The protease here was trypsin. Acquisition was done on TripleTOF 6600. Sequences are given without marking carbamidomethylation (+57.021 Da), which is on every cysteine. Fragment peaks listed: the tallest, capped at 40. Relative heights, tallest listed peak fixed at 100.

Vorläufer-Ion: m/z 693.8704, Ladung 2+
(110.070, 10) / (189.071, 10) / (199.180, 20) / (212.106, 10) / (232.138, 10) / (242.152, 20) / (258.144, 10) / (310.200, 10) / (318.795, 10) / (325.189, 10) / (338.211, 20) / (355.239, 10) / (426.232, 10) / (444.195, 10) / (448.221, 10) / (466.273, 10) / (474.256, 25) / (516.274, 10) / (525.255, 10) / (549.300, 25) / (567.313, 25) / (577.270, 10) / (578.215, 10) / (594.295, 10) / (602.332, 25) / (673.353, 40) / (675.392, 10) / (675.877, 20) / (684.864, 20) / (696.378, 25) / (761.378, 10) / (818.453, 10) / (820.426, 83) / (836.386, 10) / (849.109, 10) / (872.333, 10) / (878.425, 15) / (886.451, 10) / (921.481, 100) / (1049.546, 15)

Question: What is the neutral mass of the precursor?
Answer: It is 1385.726 Da, since (m/z − 1.00728) × 2 gives that value.

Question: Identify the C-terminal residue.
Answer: R (arginine).

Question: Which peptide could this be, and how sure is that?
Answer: [-17.0265]-QLLQTFAQELGR
Estimated confidence: 99%

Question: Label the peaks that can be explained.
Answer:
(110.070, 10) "n/a" / (189.071, 10) "n/a" / (199.180, 20) "n/a" / (212.106, 10) "n/a" / (232.138, 10) "y2" / (242.152, 20) "internal LQ" / (258.144, 10) "n/a" / (310.200, 10) "n/a" / (318.795, 10) "n/a" / (325.189, 10) "n/a" / (338.211, 20) "b3" / (355.239, 10) "n/a" / (426.232, 10) "n/a" / (444.195, 10) "n/a" / (448.221, 10) "internal QTFA" / (466.273, 10) "b4" / (474.256, 25) "n/a" / (516.274, 10) "y9-H2O++" / (525.255, 10) "n/a" / (549.300, 25) "b5-H2O" / (567.313, 25) "b5" / (577.270, 10) "n/a" / (578.215, 10) "n/a" / (594.295, 10) "n/a" / (602.332, 25) "y5" / (673.353, 40) "y6" / (675.392, 10) "n/a" / (675.877, 20) "n/a" / (684.864, 20) "prec-H2O++" / (696.378, 25) "b6-H2O" / (761.378, 10) "n/a" / (818.453, 10) "n/a" / (820.426, 83) "y7" / (836.386, 10) "n/a" / (849.109, 10) "n/a" / (872.333, 10) "n/a" / (878.425, 15) "n/a" / (886.451, 10) "n/a" / (921.481, 100) "y8" / (1049.546, 15) "y9"

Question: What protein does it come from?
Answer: COP9 signalosome complex subunit 4 (CEY00_Acc23670, A0A2R6PZY1), residues 56 to 67.